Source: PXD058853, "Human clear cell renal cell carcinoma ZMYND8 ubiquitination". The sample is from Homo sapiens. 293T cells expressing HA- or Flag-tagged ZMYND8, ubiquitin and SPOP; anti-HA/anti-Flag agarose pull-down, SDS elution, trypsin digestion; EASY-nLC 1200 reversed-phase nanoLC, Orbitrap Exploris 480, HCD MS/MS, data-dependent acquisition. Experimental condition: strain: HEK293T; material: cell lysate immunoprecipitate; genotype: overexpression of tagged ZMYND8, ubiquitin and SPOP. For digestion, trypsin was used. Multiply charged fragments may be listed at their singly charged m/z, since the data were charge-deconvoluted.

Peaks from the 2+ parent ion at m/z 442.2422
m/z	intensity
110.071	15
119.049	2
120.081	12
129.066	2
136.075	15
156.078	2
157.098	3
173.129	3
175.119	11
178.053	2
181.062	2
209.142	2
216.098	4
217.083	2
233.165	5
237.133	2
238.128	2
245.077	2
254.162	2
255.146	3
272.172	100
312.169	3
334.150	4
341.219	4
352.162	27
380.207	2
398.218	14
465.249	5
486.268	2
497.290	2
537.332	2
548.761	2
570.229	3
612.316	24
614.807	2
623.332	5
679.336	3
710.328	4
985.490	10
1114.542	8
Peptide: FLHVDPR (confident, 98%)
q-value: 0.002
Protein: Lamina-associated polypeptide 2, isoforms beta/gamma (TMPO, P42167)
Taxon: Homo sapiens
Order taken from the database: F1-L2
Annotation: 175.119 is y1 +R; 272.172 is y2 +P; 486.268 is y4 +VD; 623.332 is y5 +H; 312.169 is y5(2+); 398.218 is b3 +FLH; 497.290 is b4 +V; 612.316 is b5 +D; 254.162 is y2-H2O; 255.146 is y2-NH3; 380.207 is b3-H2O; 233.165 is a2; 352.162 is int. HVD; 465.249 is int. LHVD; 110.071 is imm. H; 120.081 is imm. F